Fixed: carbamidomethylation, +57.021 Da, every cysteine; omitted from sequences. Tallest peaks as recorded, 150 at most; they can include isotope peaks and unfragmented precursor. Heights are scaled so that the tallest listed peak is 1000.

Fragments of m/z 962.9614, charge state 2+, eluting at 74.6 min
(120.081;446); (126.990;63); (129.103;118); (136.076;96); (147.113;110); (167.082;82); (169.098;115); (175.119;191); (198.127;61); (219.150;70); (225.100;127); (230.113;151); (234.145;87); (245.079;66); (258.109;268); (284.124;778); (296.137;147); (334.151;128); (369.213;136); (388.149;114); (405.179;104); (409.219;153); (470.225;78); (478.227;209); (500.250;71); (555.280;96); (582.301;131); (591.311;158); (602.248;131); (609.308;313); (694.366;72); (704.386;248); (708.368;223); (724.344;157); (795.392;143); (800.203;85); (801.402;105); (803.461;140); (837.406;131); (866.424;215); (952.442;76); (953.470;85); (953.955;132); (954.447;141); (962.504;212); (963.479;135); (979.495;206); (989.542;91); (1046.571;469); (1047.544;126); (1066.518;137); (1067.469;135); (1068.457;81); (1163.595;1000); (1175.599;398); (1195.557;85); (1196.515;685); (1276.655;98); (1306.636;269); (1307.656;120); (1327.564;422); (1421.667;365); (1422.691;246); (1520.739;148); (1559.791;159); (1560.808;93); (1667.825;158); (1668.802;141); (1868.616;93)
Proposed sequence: QEFVDMEGWVLLSTDR
Confidence in the match: 99%
Elemental formula: C85H129N21O28S
Theoretical neutral mass: 1923.9037 Da
Mass error: +2.4 ppm
Source protein: Laminin subunit alpha-5 (LAMA5, O15230)
Precursor neutral mass: 1923.908 Da
Order taken from the database: Q1-E2, S13-D15
Interpreted peaks: 1046.571 is y9 | 120.081 is F immonium | 1175.599 is y10 | 1421.667 is y12 | 1306.636 is y11 | 258.109 is b2 | 704.386 is y6 | 478.227 is y4 | 175.119 is y1 | 1667.825 is y14 | 591.311 is y5 | 230.113 is a2 | 1520.739 is y13 | 803.461 is y7 | 953.955 is parent-H2O 2+ | 602.248 is b5-NH3 | 388.149 is b3-NH3 | 405.179 is b3 | 989.542 is y8

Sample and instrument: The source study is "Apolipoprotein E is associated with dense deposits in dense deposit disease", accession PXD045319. Sample species: Homo sapiens. Experimental condition: material: laser-microdissected glomeruli (FFPE kidney biopsy). Proteolysis was carried out with trypsin.